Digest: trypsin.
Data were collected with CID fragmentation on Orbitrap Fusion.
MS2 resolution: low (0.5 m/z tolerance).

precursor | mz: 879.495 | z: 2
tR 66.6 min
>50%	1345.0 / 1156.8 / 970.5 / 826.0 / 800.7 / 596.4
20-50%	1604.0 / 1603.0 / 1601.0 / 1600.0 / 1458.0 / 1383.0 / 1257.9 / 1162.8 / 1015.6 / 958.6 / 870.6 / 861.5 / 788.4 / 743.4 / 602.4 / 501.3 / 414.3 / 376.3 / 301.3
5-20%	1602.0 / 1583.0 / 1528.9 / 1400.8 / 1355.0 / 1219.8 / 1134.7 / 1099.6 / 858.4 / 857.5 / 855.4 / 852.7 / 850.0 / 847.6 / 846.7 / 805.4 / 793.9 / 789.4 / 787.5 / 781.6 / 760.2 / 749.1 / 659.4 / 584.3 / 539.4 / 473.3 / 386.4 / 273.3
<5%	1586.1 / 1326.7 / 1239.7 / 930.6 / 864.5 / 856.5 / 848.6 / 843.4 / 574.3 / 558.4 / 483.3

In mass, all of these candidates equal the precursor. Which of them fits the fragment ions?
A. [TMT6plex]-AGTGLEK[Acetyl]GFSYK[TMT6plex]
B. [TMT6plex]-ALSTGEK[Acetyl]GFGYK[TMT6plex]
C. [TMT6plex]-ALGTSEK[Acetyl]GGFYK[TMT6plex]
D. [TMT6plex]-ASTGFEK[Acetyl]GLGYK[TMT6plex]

It's B: [TMT6plex]-ALSTGEK[Acetyl]GFGYK[TMT6plex].

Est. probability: 99%
Peak assignments:
376.3	y1
539.4	y2
596.4	y3
743.4	y4
800.7	y5
970.5	y6
1099.6	y7
1156.8	y8
1257.9	y9
1345.0	y10
1458.0	y11
301.3	b1
414.3	b2
501.3	b3
602.4	b4
659.4	b5
788.4	b6
958.6	b7
1015.6	b8
1162.8	b9
1219.8	b10
1383.0	b11
1239.7	y9-H2O
1326.7	y10-H2O
483.3	b3-H2O
584.3	b4-H2O
273.3	a1
386.4	a2
473.3	a3
574.3	a4
930.6	a7
1134.7	a9
870.6	precursor-H2O(2+)
789.4	b6 iso1